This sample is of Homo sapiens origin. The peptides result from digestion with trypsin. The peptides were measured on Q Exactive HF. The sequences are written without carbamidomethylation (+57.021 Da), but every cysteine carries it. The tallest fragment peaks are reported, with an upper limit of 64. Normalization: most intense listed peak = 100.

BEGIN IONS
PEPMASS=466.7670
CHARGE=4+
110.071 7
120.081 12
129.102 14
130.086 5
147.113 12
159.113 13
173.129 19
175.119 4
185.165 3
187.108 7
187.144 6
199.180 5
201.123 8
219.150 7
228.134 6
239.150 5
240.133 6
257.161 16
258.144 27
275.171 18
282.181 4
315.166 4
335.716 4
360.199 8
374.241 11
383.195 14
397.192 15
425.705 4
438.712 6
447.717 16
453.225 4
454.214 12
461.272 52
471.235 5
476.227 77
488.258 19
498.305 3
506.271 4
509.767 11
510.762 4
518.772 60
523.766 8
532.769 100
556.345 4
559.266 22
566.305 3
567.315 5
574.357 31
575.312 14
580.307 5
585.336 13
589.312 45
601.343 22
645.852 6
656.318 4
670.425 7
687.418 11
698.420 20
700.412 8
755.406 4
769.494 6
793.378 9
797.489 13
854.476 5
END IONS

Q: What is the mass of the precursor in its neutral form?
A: The neutral mass is 1863.039 Da, from (m/z − 1.00728) × 4.

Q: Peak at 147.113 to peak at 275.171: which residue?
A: Taking the difference yields 128.058, in agreement with glutamine (Q), residue mass 128.059.

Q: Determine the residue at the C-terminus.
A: K, that is, lysine.

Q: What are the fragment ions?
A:
- y1 +K, 147.11
- y2 +Q, 275.17
- y3 +V, 374.24
- y4 +S, 461.27
- y5 +L, 574.36
- b4, 559.27
- b5 +P, 656.32
- b6 +H, 793.38
- b6++, 397.19
- b7++ +T, 447.72
- b8++ +G, 476.23
- b9++ +L, 532.77
- b10++ +L, 589.31
- b11++ +L, 645.85
- y1-H2O, 129.10
- y1-NH3, 130.09
- y2-H2O, 257.16
- y2-NH3, 258.14
- y5-H2O, 556.35
- b7-H2O++, 438.71
- b9-H2O++, 523.77
- b10-H2O++, 580.31
- int(SV-CO), 159.11
- int(LS-CO), 173.13
- int(SV), 187.11
- int(LS), 201.12
- int(VQ), 228.13
- int(SVQ), 315.17
- int(PHTGL), 506.27
- imm(H), 110.07

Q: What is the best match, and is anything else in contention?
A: CRIEPHTGLLLLSVQK
Reliability: 99%

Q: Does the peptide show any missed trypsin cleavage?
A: Yes: after R2 (1 in all).

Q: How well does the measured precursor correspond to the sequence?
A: m/z calculated: 466.7673. Resulting error: -0.6 ppm.